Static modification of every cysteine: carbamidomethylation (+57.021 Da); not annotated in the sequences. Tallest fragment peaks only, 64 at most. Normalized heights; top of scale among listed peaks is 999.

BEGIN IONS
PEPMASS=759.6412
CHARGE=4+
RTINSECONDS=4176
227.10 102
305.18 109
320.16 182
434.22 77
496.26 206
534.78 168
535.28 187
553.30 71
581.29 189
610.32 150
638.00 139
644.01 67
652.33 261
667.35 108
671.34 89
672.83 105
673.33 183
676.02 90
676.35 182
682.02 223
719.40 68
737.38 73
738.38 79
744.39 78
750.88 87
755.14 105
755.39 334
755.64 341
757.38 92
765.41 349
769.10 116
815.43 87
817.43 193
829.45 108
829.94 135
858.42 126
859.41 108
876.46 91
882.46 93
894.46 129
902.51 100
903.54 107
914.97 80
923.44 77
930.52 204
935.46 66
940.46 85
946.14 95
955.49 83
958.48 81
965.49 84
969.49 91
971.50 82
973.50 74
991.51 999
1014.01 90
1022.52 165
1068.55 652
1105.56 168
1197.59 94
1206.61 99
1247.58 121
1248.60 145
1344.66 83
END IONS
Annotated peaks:
305.18  y3
434.22  y4
581.29  y5
652.33  y6
765.41  y7
894.46  y8
991.51  y9
496.26  y9^2
1105.56  y10
1206.61  y11
969.49  y26^3
829.45  b14^2
553.30  b14^3
914.97  b16^2
610.32  b16^3
965.49  b17^2
644.01  b17^3
1022.52  b18^2
682.02  b18^3
757.38  b20^3
876.46  y8-H2O
973.50  y9-H2O
1014.01  b18-NH3^2
755.14  precursor-NH3^4
227.10  internal PE
755.39  precursor-NH3^4+i
755.64  precursor-NH3^4+2i
Best candidate: KADNVVNIARYLYHGNTNPELAFESAK isolated at M+1
Match probability: 0.90
Elemental formula: C135H208N38O42
Backbone bonds with an ion: 11 of 26
Taxon: Homo sapiens
Precursor neutral mass: 3034.536 Da (M+1 peak)
Residues whose order the peaks leave open: A2-H14, G15-N16, S25-K27

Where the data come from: The sample was prepared from Homo sapiens. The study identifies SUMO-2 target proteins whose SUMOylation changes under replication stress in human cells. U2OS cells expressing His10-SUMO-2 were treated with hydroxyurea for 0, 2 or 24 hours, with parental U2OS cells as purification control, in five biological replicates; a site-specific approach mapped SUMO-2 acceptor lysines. Conditions of this sample: strain: U2OS; treatment: hydroxyurea; time: 24 h; extract: His10-SUMO-2 conjugate purification (denaturing). Protein cleavage by trypsin. The technique used to fragment the peptides was HCD.